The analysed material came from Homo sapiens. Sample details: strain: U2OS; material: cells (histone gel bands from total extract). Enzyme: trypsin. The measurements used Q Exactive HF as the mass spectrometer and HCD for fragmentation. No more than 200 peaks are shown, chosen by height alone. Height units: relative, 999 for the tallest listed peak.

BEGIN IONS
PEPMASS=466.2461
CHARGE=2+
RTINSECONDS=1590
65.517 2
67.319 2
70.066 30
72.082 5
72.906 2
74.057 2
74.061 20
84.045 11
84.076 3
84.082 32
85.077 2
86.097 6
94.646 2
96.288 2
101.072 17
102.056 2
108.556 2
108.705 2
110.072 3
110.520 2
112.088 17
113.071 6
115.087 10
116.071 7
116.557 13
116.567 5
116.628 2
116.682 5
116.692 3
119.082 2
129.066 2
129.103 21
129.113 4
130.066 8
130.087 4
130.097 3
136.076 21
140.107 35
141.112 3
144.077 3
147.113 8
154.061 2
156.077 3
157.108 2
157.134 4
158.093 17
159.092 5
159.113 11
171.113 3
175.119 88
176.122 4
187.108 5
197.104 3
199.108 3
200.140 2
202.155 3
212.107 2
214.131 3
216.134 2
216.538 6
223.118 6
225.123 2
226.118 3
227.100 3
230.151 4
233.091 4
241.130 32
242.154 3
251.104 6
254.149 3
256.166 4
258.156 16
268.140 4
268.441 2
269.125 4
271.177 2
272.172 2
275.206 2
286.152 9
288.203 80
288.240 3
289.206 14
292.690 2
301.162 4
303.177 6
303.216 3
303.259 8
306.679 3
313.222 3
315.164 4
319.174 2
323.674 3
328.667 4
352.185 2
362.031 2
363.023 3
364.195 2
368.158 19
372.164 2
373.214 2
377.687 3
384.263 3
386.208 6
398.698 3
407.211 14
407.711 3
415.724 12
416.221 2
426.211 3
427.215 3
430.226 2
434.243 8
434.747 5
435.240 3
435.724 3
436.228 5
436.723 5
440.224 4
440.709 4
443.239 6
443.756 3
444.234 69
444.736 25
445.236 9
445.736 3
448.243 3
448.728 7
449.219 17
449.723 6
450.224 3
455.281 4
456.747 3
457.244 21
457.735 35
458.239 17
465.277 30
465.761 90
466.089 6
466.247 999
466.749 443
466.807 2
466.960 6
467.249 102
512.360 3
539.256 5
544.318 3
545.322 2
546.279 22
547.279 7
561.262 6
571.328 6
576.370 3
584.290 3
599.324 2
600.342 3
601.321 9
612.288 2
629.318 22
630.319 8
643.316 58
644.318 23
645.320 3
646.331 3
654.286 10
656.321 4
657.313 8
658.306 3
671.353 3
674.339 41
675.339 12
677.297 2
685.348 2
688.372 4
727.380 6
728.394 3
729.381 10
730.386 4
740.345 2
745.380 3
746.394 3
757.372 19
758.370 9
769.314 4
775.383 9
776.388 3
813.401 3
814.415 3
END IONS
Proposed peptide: TRQGWQR
ID confidence: almost certain, 99%
Modified residues: none | Elemental formula: C39H62N16O11 | Theoretical neutral mass: 930.4784 Da | Error: -0.8 ppm | Intensity explained: 66% | Observed mass: 930.478 Da
Fragment ions: 74.061 a1, 84.045 imm(Q-17), 101.072 imm(Q), 112.088 imm(R-17), 129.113 imm(R), 157.108 y1-18, 158.093 y1-17, 159.092 imm(W), 175.119 y1, 176.122 y1+i, 241.130 b2-17, 258.156 b2, 286.152 y2-17, 303.177 y2, 315.164 b5(2+), 386.208 b3, 407.211 y6-17(2+), 407.711 y6-17(2+)+i, 415.724 y6(2+), 426.211 b4-17, 443.239 b4, 457.244 p-18(2+), 457.735 p-17(2+), 458.239 p-17(2+)+i, 466.247 p(2+), 466.749 p(2+)+i, 467.249 p(2+)+2i, 546.279 y4, 547.279 y4+i, 601.321 a5, 612.288 b5-17, 629.318 b5, 630.319 b5+i, 657.313 y5-17, 674.339 y5, 675.339 y5+i, 729.381 a6, 730.386 a6+i, 740.345 b6-17, 757.372 b6, 758.370 b6+i, 813.401 y6-17